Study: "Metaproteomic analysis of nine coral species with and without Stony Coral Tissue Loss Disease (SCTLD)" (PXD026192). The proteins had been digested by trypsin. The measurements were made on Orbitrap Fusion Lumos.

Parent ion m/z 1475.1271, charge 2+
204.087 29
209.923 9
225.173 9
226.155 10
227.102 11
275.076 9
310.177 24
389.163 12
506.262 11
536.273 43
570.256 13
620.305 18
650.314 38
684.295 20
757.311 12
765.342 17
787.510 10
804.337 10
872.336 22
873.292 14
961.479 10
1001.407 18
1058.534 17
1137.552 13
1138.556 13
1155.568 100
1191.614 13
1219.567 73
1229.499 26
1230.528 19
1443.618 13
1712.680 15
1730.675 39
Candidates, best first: no confident match